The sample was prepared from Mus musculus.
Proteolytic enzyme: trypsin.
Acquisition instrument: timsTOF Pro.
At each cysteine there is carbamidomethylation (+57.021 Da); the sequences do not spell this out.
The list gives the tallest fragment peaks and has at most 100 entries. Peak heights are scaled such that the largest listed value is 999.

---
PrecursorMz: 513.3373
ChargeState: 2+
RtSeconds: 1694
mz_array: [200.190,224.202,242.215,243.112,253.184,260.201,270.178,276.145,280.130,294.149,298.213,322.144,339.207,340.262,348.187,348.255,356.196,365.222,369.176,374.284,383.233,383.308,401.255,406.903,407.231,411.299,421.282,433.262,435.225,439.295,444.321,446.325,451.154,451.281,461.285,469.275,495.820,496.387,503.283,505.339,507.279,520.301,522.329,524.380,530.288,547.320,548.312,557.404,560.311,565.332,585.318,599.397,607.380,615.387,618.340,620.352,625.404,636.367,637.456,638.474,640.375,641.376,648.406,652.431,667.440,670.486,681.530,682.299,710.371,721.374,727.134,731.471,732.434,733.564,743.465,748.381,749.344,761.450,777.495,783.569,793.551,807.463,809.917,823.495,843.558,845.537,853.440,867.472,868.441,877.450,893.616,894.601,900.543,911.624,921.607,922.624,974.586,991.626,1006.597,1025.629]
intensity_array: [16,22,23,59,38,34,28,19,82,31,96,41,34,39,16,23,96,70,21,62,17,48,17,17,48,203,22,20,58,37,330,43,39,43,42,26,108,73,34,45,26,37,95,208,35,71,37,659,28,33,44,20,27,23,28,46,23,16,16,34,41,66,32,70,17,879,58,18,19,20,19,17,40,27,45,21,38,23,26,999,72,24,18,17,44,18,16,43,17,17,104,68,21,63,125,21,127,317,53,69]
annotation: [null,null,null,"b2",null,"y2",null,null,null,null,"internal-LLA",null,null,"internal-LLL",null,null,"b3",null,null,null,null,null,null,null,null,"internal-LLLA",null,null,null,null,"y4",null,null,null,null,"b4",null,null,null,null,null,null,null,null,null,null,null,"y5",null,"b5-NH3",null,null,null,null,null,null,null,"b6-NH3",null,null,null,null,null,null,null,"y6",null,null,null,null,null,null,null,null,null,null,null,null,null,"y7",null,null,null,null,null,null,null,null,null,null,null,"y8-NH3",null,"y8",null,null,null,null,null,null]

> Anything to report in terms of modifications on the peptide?
No, nothing to report.

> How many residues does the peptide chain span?
The peptide has 9 residues.

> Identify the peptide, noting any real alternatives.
{"NQLLLALLK": "very strong, 99%"}

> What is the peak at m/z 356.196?
The peak at m/z 356.196 comes from b3, that is, the first 3 residues (NQL), charge 1+.